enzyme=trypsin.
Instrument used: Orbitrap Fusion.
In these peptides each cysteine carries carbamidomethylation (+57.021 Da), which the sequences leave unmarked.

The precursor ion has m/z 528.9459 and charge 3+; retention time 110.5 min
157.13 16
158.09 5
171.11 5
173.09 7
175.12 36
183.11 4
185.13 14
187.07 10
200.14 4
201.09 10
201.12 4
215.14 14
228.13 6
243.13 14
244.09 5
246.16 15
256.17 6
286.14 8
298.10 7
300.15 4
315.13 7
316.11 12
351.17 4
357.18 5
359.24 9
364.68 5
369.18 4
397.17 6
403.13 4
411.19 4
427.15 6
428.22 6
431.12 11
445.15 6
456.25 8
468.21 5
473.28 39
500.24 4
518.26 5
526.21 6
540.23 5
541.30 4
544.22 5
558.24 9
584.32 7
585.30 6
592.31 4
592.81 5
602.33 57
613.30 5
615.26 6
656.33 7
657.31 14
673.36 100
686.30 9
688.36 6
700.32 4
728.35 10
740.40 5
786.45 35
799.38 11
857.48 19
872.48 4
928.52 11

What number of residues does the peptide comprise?
Residues: 15.

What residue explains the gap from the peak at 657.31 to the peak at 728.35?
The residue matching the gap of 71.04 is alanine (A), residue mass 71.04.

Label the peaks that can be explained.
y1+ 175.12, y2+ 246.16, y3+ 359.24, y4+ 473.28, y5+ 602.33, y6+ 673.36, y7+ 786.45, y8+ 857.48, y9+ 928.52, b2+ 243.13, b5+ 558.24, b6+ 657.31, b7+ 728.35, b8+ 799.38, y1-NH3+ 158.09, y4-NH3+ 456.25, y5-NH3+ 585.30, y6-NH3+ 656.33, b4-H2O+ 411.19, b5-H2O+ 540.23, a2+ 215.14, internal AL-CO 157.13, internal VA 171.11, internal AE-CO 173.09, internal AL 185.13, internal EG 187.07, internal NL-CO 200.14, internal AE 201.09, internal NL 228.13, internal EN 244.09, internal AAL 256.17, internal GEV 286.14, internal EEG-H2O 298.10, internal EVA 300.15, internal AEN 315.13, internal EEG 316.11, internal ENL 357.18, internal LAEN 428.22, internal EEGE 445.15

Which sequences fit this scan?
IEEGEVAALAENLAR [99%]